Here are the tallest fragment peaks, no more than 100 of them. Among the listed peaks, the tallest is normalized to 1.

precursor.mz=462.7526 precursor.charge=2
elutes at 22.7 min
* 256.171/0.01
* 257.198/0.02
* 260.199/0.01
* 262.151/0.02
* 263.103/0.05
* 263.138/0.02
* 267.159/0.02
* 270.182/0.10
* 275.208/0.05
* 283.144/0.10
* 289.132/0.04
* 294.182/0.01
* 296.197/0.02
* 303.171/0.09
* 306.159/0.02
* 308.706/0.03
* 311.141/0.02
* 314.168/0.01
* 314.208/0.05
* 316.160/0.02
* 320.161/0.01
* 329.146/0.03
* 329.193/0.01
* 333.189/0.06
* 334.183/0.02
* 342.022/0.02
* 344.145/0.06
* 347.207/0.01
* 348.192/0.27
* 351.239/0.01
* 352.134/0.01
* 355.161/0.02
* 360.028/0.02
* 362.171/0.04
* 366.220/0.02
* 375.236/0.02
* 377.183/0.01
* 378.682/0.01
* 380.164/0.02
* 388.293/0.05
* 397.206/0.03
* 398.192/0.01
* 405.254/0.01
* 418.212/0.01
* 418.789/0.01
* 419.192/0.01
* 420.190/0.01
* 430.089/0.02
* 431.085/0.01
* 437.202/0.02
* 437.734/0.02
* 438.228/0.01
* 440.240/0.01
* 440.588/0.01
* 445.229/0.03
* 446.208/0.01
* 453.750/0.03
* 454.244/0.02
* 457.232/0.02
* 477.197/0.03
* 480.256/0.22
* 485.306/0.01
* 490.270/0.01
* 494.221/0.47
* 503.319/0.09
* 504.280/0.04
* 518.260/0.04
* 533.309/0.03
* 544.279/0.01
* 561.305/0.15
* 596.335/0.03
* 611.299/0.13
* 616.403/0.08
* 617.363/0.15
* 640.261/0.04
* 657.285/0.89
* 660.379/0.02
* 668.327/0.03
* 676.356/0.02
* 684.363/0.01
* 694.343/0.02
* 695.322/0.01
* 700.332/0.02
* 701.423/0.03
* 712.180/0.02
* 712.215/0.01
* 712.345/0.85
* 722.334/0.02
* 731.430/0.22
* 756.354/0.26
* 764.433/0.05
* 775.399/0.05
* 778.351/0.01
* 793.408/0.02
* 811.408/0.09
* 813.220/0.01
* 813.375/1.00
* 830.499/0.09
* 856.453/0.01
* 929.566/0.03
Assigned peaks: 262.151 -> y2, 296.197 -> b3-18, 314.208 -> b3, 316.160 -> y3-17, 333.189 -> y3, 380.164 -> int. TMF, 397.206 -> y7-18^2, 453.750 -> p-18^2, 454.244 -> p-17^2, 480.256 -> y4, 611.299 -> y5, 694.343 -> y6-18, 695.322 -> y6-17, 712.345 -> y6, 793.408 -> y7-18, 811.408 -> y7
Top candidate: LVTMFASR (confident)
PTMs: none | Calculated monoisotopic mass: 923.4899 Da | Explained intensity: 23% | Cleavages seen: 6 of 7 | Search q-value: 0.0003 | Protein match: FIST domain protein (MXAN_0734, Q1DEC3) | Neutral mass: 923.491 Da
Probably mixed in: IGVYGMMR, 2+, precursor 463.73. Ions: 270.182 -> b3, 306.159 -> y2, 437.202 -> y3, 494.221 -> y4, 657.285 -> y5, 756.354 -> y6, 813.375 -> y7

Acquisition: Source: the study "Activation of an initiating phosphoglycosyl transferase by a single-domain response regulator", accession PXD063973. Material from Myxococcus xanthus DK 1622 was analysed. Conditions of this sample: strain: DK1622 background; material: cells. Peptides were produced with trypsin as the protease. Data were collected with HCD fragmentation on Orbitrap Exploris 480.